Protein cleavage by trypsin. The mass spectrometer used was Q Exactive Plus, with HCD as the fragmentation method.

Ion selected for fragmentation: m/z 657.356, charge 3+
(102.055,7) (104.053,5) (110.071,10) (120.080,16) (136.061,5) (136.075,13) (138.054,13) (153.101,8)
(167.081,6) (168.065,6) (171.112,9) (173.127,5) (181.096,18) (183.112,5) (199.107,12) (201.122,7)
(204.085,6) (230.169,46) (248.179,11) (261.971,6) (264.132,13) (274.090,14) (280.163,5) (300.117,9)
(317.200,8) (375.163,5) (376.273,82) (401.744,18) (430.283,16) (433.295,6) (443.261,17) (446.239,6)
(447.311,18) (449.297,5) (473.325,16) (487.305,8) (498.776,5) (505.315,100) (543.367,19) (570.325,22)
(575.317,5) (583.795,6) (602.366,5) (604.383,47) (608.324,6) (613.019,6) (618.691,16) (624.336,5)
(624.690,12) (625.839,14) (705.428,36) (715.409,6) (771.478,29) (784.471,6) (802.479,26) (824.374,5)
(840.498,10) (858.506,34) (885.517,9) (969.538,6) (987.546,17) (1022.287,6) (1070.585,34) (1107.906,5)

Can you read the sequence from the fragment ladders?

For precursor m/z 657.356 and charge 3+: neutral mass 1969.046 Da.

y series, read from the C-terminus, beginning at water plus a proton (19.018):
y1 376.273: +357.255 = K(+229.16)
y2 505.315: +129.042 = E
y3 604.383: +99.068 = V
y4 705.428: +101.045 = T
y5 802.479: +97.051 = P
Subtract the last y ion from the whole peptide (MH+): 1167.57 = a stretch that the mass alone does not identify

Reading the b ions from the N-terminus, with a proton (1.007) as the start:
b1 317.200: +316.193 = S with the terminal +229.16
b2 430.283: +113.083 = L/I
b3 543.367: +113.084 = L/I
b5 771.478: +228.111 = a gap that could be D + L/I, or E + V, or M + P
b6 858.506: +87.028 = S
b7 987.546: +129.040 = E

From b 987.546, y 802.479 and the neutral mass: 181.04 = T(+79.97)

Reading, N- to C-terminus: (tmt)-SLL<228.111>SET(ph)PTVEK(tmt) (unresolved stretches are given as masses). Mass does not tell L from I, so L stands for either.

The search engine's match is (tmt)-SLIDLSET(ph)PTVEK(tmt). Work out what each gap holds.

- DL: calculated 228.111, observed 228.111
Total: 1969.043 Da calculated, 1969.046 Da from the precursor.

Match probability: 99%
Annotated peaks: Imm-E 102.055 | int. PT-CO 171.112 | int. LS-CO 173.127 | int. PT-H2O 181.096 | int. LS-H2O 183.112 | int. PT 199.107 | int. LS 201.122 | cleaved tag 230.169 | b1 317.200 | y1 376.273 | y5++ 401.744 | b2 430.283 | y6-H3PO4++ 443.261 | y2-H2O 487.305 | y2 505.315 | b3 543.367 | y3 604.383 | precursor-H3PO4+++ 624.690 | y4 705.428 | b5 771.478 | y5-H2O 784.471 | y5 802.479 | b6-H2O 840.498 | b6 858.506 | y6-H3PO4 885.517 | b7-H2O 969.538 | b7 987.546 | b8-H3PO4 1070.585